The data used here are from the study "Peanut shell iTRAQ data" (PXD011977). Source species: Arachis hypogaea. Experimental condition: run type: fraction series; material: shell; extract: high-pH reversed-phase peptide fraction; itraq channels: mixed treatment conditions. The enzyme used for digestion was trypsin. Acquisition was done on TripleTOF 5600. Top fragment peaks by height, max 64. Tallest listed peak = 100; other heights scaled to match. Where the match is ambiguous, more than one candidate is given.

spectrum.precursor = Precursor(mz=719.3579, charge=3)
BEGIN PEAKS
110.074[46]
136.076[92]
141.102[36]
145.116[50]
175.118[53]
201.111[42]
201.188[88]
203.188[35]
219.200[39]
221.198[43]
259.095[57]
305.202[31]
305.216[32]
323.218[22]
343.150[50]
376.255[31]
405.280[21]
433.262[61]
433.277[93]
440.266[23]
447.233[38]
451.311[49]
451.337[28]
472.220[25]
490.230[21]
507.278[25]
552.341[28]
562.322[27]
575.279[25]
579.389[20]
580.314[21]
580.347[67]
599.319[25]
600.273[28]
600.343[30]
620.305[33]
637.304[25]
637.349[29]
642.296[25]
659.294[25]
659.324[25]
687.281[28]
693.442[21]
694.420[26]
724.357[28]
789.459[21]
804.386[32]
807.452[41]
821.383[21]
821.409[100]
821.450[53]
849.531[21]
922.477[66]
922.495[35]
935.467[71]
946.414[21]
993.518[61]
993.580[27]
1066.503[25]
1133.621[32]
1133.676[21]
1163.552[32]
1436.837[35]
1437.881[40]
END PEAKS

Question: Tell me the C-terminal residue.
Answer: R, arginine.

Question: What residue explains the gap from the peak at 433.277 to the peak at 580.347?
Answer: The residue mass of phenylalanine (F) is 147.068, which matches the gap of 147.070.

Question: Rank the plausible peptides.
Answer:
1. (itraq8)-QFLNDAPMNPSPTTYR (99%)

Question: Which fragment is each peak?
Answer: 175.118 = y1 +R, 724.357 = y6, 821.409 = y7 +P, 935.467 = y8 +N, 1066.503 = y9 +M, 1163.552 = y10 +P, 575.279 = y15+++, 433.277 = b1 +(itraq8)-Q, 580.347 = b2 +F, 807.452 = b4 +LN, 922.495 = b5 +D, 993.518 = b6 +A, 620.305 = y5-NH3, 804.386 = y7-NH3, 562.322 = b2-H2O, 789.459 = b4-H2O, 405.280 = a1, 552.341 = a2, 490.230 = int FLND, 136.076 = immonium Y